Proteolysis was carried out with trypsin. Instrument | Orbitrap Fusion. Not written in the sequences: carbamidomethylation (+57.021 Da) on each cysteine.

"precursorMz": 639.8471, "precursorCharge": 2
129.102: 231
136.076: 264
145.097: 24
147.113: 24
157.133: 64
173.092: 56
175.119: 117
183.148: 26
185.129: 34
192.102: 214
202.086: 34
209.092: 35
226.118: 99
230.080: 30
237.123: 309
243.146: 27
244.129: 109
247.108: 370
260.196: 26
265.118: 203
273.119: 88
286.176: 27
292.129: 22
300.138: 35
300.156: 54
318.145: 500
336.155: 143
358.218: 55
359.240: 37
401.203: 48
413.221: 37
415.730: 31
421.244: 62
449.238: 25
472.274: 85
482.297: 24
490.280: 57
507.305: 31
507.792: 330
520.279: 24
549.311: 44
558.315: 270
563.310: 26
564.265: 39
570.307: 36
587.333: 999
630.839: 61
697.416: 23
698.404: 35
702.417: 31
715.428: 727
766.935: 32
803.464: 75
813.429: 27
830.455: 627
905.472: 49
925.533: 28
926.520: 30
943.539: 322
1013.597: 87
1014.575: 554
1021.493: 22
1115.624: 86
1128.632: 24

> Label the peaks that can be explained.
[(136.076, "Imm-Y"), (145.097, "internal-TA-CO"), (157.133, "internal-AL-CO"), (173.092, "internal-TA"), (175.119, "y(1)"), (185.129, "internal-AL"), (237.123, "a(2)"), (244.129, "internal-DK"), (247.108, "b(2)-H2O"), (265.118, "b(2)"), (286.176, "internal-TAL"), (300.138, "internal-PMA"), (300.156, "internal-ALD"), (318.145, "b(3)-H2O"), (336.155, "b(3)"), (358.218, "y(6)++"), (359.240, "y(3)"), (401.203, "internal-TALD"), (413.221, "internal-PMAI"), (415.730, "y(7)++"), (421.244, "a(4)"), (449.238, "b(4)"), (472.274, "y(8)++"), (490.280, "y(4)"), (507.792, "y(9)++"), (549.311, "y(10)-H2O++"), (558.315, "y(10)++"), (564.265, "b(5)"), (570.307, "y(5)-NH3"), (587.333, "y(5)"), (630.839, "parent-H2O++"), (698.404, "y(6)-NH3"), (715.428, "y(6)"), (813.429, "y(7)-NH3"), (830.455, "y(7)"), (925.533, "y(8)-H2O"), (926.520, "y(8)-NH3"), (943.539, "y(8)"), (1014.575, "y(9)"), (1115.624, "y(10)")]

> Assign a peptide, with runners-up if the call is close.
YTALDKPMAIR
Confidence: 0.99

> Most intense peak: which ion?
At m/z 587.333: y(5), corresponding to the last 5 residues (PMAIR), charge 1+.